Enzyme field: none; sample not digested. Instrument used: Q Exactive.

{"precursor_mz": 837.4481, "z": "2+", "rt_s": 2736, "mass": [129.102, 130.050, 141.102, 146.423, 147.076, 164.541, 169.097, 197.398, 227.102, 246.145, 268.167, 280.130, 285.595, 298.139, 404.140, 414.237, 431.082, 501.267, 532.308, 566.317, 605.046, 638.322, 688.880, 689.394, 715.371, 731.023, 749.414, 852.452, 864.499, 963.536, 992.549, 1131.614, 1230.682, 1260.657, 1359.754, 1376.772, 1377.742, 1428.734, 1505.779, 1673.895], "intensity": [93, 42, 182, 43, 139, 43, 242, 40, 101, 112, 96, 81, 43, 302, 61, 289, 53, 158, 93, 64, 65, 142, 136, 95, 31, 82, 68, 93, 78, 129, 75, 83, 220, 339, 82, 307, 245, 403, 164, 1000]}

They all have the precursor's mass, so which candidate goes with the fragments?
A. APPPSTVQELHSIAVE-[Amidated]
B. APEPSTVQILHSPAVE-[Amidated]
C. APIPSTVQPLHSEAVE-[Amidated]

Which one? B, APEPSTVQILHSPAVE-[Amidated]. For the b and y ions, the match counts are 5 for A, 14 for B and 5 for C.

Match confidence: 0.99
Peak labels: 141.102 a2, 147.076 y1, 169.097 b2, 227.102 int(PE), 246.145 y2, 268.167 int(PAV), 280.130 b3-H2O, 298.139 b3, 414.237 y4, 501.267 y5, 638.322 y6, 688.880 y13++, 864.499 y8, 992.549 y9, 1260.657 b12, 1376.772 y13, 1428.734 b14, 1505.779 y14, 1673.895 parent